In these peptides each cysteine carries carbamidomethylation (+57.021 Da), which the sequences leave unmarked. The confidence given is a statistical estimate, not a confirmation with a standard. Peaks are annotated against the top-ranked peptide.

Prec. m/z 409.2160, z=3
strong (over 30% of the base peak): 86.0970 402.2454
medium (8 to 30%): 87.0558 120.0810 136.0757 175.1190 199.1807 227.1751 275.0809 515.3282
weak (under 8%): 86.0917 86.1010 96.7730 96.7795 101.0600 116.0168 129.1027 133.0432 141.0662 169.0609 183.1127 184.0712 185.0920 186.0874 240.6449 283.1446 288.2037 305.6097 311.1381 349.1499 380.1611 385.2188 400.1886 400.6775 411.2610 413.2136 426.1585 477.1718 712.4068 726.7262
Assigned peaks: y(1) +R = 175.1190; y(2) +L = 288.2037; y(3) +N = 402.2454; y(4) +L = 515.3282; b(2) +AN = 186.0874; b(3) +Y = 349.1499; y(3)-NH3 = 385.2188; y(6)-H2O = 712.4068; b(2)-NH3 = 169.0609; int(YF-CO) = 283.1446; int(YF) = 311.1381; imm L/I = 86.0970; imm N = 87.0558; imm F = 120.0810; imm Y = 136.0757
Interpretation: ANYFNTLNLR, probability 99%
Modified residues: none
Calculated monoisotopic mass: 1224.6251 Da
Intensity explained: 66%
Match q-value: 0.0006
Species: Escherichia coli
Observed mass: 1224.626 Da
Stretches of unproven order: A1-N2, F4-T6

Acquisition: Organisms in this study: Escherichia coli and Bacillus subtilis subsp. subtilis 6051-HGW. The protein sample was treated with trypsin for digestion. Run on Q Exactive Plus, fragmented with HCD.